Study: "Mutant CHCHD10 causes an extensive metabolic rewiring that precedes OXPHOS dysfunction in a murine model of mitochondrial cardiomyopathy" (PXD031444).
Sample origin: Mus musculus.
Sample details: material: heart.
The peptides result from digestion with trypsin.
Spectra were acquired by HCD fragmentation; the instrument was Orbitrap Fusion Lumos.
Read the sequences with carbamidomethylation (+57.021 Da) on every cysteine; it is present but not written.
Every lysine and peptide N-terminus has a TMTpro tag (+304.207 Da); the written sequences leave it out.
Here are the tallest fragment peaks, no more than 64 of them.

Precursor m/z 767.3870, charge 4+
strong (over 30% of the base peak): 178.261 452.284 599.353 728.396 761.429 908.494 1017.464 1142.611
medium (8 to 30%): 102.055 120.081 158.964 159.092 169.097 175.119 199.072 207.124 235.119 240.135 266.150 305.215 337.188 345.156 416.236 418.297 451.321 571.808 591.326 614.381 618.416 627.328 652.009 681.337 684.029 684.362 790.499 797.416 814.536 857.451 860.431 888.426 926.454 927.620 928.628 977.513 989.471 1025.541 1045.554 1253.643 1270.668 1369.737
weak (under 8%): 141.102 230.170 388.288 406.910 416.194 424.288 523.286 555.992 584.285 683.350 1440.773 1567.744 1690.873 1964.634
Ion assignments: 102.055: E immonium, 120.081: F immonium, 141.102: int(PA-CO), 159.092: W immonium, 169.097: int(PA), 175.119: y1, 207.124: int(PH-CO), 235.119: int(PH), 240.135: int(PAA), 266.150: int(PPA), 305.215: intact tag, 337.188: int(PPAA), 345.156: int(ASW), 416.194: int(AASW), 424.288: a1, 452.284: b1, 523.286: y9(2+), 571.808: y10(2+), 584.285: int(PAASWA), 591.326: y5, 599.353: b2, 627.328: y11-NH3(2+), 684.029: y19(3+), 684.362: y19(3+) M+1, 728.396: b3, 761.429: y7, 857.451: y15(2+), 860.431: a4, 888.426: b4, 908.494: y8, 989.471: a5, 1017.464: b5, 1025.541: y19(2+), 1045.554: y9, 1142.611: y10, 1253.643: y11-NH3, 1270.668: y11, 1369.737: y12, 1440.773: y13
Best hit: FFECEPPAASWAVQPHFGLPTAFR
Assignment confidence: 99%
Modifications: only the fixed ones; Formula: C139[13C]7H205N33[15N]2O36S; Calculated mass: 3065.5183 Da; Error: +0.2 ppm; Intensity explained: 69%; Bond coverage: 15 of 23; Source protein: Xaa-Arg dipeptidase (Pm20d2, A3KG59); Residues: 64-87; Taxon: Mus musculus; Order not shown by the fragments: P6-A9, S10-W11, G18-L19, P20-F23